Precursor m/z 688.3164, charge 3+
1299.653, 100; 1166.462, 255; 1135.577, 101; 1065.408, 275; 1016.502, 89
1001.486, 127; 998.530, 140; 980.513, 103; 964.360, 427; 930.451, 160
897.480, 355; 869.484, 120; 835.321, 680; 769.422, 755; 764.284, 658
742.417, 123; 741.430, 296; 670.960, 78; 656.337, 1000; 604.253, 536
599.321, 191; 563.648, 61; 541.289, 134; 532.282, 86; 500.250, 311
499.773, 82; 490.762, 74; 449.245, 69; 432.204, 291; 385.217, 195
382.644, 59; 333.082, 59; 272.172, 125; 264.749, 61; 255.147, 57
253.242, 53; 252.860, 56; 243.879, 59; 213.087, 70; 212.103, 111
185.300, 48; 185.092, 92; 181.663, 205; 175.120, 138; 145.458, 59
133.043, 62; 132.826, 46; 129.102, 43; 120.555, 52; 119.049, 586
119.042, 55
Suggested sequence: RLDDVGLQTTEAC(+57.02)GDC(+57.02)PR
Match confidence: confident
Monoisotopic mass: 2061.9208 Da
Mass error: +3.2 ppm
Backbone bonds with an ion: 14 of 17
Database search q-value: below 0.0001
Organism: Mycobacterium tuberculosis
Order taken from the database: R1-D3, G14-D15
Interpreted peaks:
  175.120 y1
  272.172 y2
  432.204 y3
  604.253 y5
  764.284 y6
  382.644 y6 2+
  835.321 y7
  964.360 y8
  1065.408 y9
  1166.462 y10
  385.217 b3
  500.250 b4
  599.321 b5
  656.337 b6
  769.422 b7
  897.480 b8
  449.245 b8 2+
  998.530 b9
  499.773 b9 2+
  1299.653 b12
  255.147 y2-NH3
  980.513 b9-H2O
  490.762 b9-H2O 2+
  541.289 b10-H2O 2+
  741.430 a7
  869.484 a8
  133.043 Imm-C(cam)

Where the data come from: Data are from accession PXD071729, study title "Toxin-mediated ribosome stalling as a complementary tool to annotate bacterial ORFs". Taxon: Mycobacterium tuberculosis H37Rv. enzyme=trypsin. The mass spectrometer used for acquisition was Orbitrap Eclipse.